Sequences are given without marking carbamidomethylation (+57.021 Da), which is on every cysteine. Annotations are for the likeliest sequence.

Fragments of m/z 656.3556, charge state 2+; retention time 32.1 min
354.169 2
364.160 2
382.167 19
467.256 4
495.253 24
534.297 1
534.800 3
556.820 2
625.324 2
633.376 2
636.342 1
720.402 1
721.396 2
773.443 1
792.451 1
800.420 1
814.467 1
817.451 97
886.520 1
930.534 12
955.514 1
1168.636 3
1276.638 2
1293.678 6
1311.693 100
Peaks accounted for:
354.17: a3
364.16: b3-H2O
382.17: b3
467.26: a4
495.25: b4
534.30: y9(2+)
633.38: y5
720.40: y6
800.42: y7-NH3
817.45: y7
930.53: y8
1168.64: y10
1311.69: prec
Suggested sequence: (ac)-TTHIPSLTFPR
How sure: confident, 99%
Chemical formula: C60H94N16O17 | Calculated monoisotopic mass: 1310.6983 Da | Mass error: -1.2 ppm | Cleavages seen: 6 of 10 | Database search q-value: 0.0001 | From protein: Translocator protein (PDIGIT_LOCUS2221, A0A9W4U4N5) | Residues: 2-12 | Taxon: Periconia digitata

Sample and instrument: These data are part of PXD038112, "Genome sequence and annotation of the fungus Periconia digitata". The sample originates from Periconia digitata. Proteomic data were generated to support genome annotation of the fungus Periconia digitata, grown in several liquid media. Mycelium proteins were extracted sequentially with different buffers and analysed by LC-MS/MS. Mycelium ground in liquid nitrogen, sequential Tris/NaCl/urea/guanidine extraction, reduction, alkylation, trypsin digestion, C18 cleanup; nanoUHPLC timsTOF Pro PASEF DDA, Aurora C18 column, 57 min gradient. Recorded for this sample: strain: Y3 (CNCM I-4278); material: mycelium. Protein digestion was performed with trypsin. Run on timsTOF Pro.